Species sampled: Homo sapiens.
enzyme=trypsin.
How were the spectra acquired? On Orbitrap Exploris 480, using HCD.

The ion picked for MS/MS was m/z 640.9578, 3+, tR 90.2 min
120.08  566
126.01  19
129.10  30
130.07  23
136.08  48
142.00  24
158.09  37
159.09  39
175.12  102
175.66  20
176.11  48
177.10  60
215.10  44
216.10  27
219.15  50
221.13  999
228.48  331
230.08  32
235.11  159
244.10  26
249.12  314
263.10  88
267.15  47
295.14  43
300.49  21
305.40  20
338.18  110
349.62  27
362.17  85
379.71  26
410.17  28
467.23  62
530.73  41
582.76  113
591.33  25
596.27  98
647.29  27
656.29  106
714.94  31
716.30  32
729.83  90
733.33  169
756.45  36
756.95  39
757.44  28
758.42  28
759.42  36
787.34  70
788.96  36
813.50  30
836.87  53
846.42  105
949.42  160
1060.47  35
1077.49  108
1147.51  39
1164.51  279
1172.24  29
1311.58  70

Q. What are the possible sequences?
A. TFVDFFSQCLHEEYR
Confidence: confident, 99%

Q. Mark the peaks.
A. 175.12 = y1, 338.18 = y2, 467.23 = y3, 596.27 = y4, 733.33 = y5, 846.42 = y6, 949.42 = y7, 1077.49 = y8, 1164.51 = y9, 582.76 = y9++, 1311.58 = y10, 656.29 = y10++, 729.83 = y11++, 787.34 = y12++, 836.87 = y13++, 249.12 = b2, 158.09 = y1-NH3, 716.30 = y5-NH3, 1060.47 = y8-NH3, 530.73 = y8-NH3++, 647.29 = y10-H2O++, 221.13 = a2, 215.10 = VD internal, 216.10 = SQ internal, 235.11 = FS internal, 263.10 = DF internal, 267.15 = FF-CO internal, 295.14 = FF internal, 362.17 = FVD internal, 410.17 = DFF internal, 120.08 = imm(F), 136.08 = imm(Y)